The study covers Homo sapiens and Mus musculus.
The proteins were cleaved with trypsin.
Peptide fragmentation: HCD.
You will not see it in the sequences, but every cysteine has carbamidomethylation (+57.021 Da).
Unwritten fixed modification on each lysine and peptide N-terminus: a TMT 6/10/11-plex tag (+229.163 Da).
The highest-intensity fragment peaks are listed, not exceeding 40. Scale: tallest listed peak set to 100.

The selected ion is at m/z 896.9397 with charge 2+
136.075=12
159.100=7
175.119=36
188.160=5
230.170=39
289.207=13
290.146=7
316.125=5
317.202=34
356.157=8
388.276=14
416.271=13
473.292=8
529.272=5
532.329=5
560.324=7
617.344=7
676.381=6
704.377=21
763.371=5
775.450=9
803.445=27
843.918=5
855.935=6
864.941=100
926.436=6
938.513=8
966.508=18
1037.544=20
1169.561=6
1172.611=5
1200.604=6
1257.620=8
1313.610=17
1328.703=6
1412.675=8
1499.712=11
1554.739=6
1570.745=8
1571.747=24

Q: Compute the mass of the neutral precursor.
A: That works out to 1791.865 Da: (m/z − 1.00728) × 2.

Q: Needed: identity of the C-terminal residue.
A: The residue is arginine (R).

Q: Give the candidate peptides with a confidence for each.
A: SVGSGSVYAYGVM(ox)DR
Estimated confidence: 0.99

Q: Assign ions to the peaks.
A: 175.119 y1, 290.146 y2, 317.202 b1, 416.271 b2, 473.292 b3, 560.324 b4, 617.344 b5, 704.377 b6, 803.445 b7, 966.508 b8, 1037.544 b9, 1200.604 b10, 1257.620 b11, 529.272 y5-CH4SO, 763.371 y7-CH4SO, 926.436 y8-CH4SO, 1169.561 y11-CH4SO, 1313.610 y13-CH4SO, 1412.675 y14-CH4SO, 289.207 a1, 388.276 a2, 532.329 a4, 676.381 a6, 775.450 a7, 938.513 a8, 1172.611 a10, 864.941 parent-CH4SO 2+, 136.075 Imm-Y, 230.170 cleaved tag

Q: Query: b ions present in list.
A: b1, b2, b3, b4, b5, b6, b7, b8, b9, b10 and b11.

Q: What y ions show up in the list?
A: y1 and y2.

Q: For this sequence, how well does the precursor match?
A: Error -0.9 ppm vs. calculated m/z 896.9405.